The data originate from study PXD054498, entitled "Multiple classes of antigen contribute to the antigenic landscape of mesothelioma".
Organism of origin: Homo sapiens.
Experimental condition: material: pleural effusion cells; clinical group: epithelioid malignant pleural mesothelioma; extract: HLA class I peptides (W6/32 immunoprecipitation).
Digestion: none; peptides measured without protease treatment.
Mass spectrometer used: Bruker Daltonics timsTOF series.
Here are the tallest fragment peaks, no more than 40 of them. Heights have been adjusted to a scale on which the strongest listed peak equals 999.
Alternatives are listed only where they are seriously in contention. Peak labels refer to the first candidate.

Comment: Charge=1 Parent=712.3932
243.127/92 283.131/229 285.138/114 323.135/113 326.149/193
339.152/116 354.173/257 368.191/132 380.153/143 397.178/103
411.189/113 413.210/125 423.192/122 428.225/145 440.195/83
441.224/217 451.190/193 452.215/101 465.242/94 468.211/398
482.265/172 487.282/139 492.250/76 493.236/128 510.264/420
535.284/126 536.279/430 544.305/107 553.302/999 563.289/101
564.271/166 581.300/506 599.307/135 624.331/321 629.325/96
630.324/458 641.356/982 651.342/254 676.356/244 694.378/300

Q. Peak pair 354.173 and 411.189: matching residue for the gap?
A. Subtraction gives 57.016, which matches the residue mass of glycine (G) (57.021).

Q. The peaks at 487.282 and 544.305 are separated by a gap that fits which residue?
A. The step is 57.023; glycine (G) has residue mass 57.021 and matches it.

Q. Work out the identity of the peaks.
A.
m/z 354.173: b4
m/z 397.178: int. PGQGG
m/z 411.189: b5
m/z 451.190: b6-17
m/z 468.211: b6
m/z 487.282: y5
m/z 510.264: int. PGQGGI
m/z 544.305: y6
m/z 553.302: a7
m/z 563.289: b7-18
m/z 564.271: b7-17
m/z 581.300: b7
m/z 624.331: y7-17
m/z 641.356: y7
m/z 694.378: precursor-18

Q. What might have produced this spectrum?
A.
1. APGQGGIL (confidence 0.99)

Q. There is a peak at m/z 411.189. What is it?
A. m/z 411.189, ion b5, the first 5 residues (APGQG), charge 1+.